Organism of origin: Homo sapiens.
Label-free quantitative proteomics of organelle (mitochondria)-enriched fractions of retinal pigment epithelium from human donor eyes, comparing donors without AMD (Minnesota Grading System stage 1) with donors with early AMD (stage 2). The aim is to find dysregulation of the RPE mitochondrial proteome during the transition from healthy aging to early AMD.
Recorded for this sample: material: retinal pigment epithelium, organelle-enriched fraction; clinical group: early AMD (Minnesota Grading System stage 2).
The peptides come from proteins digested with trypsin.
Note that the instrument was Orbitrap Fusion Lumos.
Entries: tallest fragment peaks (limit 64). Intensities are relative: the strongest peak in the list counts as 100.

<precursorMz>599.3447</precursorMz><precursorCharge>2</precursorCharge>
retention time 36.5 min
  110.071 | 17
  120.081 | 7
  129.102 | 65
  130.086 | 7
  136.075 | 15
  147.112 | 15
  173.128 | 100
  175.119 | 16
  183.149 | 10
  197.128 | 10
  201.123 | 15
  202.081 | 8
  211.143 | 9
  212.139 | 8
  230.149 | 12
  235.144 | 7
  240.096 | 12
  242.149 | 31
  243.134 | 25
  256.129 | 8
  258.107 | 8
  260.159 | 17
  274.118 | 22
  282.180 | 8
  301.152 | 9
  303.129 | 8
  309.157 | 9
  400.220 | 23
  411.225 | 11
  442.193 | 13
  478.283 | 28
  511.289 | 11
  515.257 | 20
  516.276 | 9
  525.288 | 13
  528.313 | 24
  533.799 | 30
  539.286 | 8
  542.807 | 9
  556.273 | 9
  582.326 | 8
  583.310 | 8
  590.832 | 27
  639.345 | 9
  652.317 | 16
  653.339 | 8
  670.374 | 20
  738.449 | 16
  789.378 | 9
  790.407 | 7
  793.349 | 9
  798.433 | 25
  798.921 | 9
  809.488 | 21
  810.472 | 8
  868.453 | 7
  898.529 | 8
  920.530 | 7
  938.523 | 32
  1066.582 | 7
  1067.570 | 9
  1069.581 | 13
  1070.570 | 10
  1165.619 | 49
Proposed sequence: KGDVKPLAEQI [very strong]
Modified residues: none
Elemental formula: C53H92N14O17
Precursor mass error: -1.4 ppm
Explained intensity: 34%
Bond coverage: 8 of 10
Protein match: Liver carboxylesterase 1 (CES1, P23141)
Taxon: Homo sapiens
Termini: one end was not made by the enzyme
Order not fixed by the main ion series: G2-D3, P6-L7
Peak assignments:
  110.071 | 17 "unassigned"
  120.081 | 7 "unassigned"
  129.102 | 65 "unassigned"
  130.086 | 7 "unassigned"
  136.075 | 15 "unassigned"
  147.112 | 15 "unassigned"
  173.128 | 100 "unassigned"
  175.119 | 16 "unassigned"
  183.149 | 10 "unassigned"
  197.128 | 10 "unassigned"
  201.123 | 15 "unassigned"
  202.081 | 8 "unassigned"
  211.143 | 9 "unassigned"
  212.139 | 8 "unassigned"
  230.149 | 12 "unassigned"
  235.144 | 7 "unassigned"
  240.096 | 12 "unassigned"
  242.149 | 31 "y2-H2O"
  243.134 | 25 "y2-NH3"
  256.129 | 8 "unassigned"
  258.107 | 8 "unassigned"
  260.159 | 17 "y2"
  274.118 | 22 "unassigned"
  282.180 | 8 "int. PLA"
  301.152 | 9 "b3"
  303.129 | 8 "unassigned"
  309.157 | 9 "unassigned"
  400.220 | 23 "b4"
  411.225 | 11 "int. PLAE"
  442.193 | 13 "unassigned"
  478.283 | 28 "unassigned"
  511.289 | 11 "b5-NH3"
  515.257 | 20 "unassigned"
  516.276 | 9 "unassigned"
  525.288 | 13 "b10-NH3^2"
  528.313 | 24 "b5"
  533.799 | 30 "b10^2"
  539.286 | 8 "unassigned"
  542.807 | 9 "unassigned"
  556.273 | 9 "unassigned"
  582.326 | 8 "unassigned"
  583.310 | 8 "unassigned"
  590.832 | 27 "p-NH3^2"
  639.345 | 9 "unassigned"
  652.317 | 16 "unassigned"
  653.339 | 8 "y6-NH3"
  670.374 | 20 "y6"
  738.449 | 16 "b7"
  789.378 | 9 "unassigned"
  790.407 | 7 "unassigned"
  793.349 | 9 "unassigned"
  798.433 | 25 "unassigned"
  798.921 | 9 "unassigned"
  809.488 | 21 "b8"
  810.472 | 8 "unassigned"
  868.453 | 7 "unassigned"
  898.529 | 8 "unassigned"
  920.530 | 7 "b9-H2O"
  938.523 | 32 "b9"
  1066.582 | 7 "b10"
  1067.570 | 9 "unassigned"
  1069.581 | 13 "y10"
  1070.570 | 10 "unassigned"
  1165.619 | 49 "unassigned"